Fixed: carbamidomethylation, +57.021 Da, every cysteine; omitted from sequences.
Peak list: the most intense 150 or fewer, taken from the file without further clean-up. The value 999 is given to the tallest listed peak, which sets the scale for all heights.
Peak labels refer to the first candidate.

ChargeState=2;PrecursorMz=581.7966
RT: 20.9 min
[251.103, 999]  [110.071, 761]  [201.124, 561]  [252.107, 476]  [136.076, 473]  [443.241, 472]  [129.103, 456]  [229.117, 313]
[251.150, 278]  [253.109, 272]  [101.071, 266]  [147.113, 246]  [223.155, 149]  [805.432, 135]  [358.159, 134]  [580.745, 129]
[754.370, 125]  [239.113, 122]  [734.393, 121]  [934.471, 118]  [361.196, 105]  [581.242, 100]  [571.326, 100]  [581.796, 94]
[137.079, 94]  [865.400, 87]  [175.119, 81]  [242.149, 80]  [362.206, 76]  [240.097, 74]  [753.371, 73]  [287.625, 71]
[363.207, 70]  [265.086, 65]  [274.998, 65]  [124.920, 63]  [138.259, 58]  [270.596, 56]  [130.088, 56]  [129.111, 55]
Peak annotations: y1+ +R = 175.119, y4+ +PGN = 443.241, y5+ +K = 571.326, y6+ +Y = 734.393, y7+ +A = 805.432, y8+ +E = 934.471, b2+ +DI = 229.117, b3+ +E = 358.159, a2+ = 201.124, p++ = 581.796, imm Y = 136.076, imm Y M+1 = 137.079
Possible sequences:
* DIEAYKPGNR (confidence 0.99)
Chemical formula: C50H79N15O17
Calculated mass: 1161.5778 Da
Error: +0.7 ppm
Backbone bonds with an ion: 6 of 9
Species: Oryza sativa
Precursor neutral mass: 1161.579 Da
Residues the ladder does not order: D1-I2, P7-N9

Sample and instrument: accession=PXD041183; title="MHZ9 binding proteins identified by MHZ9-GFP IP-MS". Derived from Oryza sativa. Recorded for this sample: material: etiolated seedlings; treatment: ethylene; dose: 10 μL/L; time: 8 h ethylene, 2-day-old seedlings; extract: GFP-Trap immunoprecipitation. The digest was prepared with trypsin. Source instrument: Q Exactive.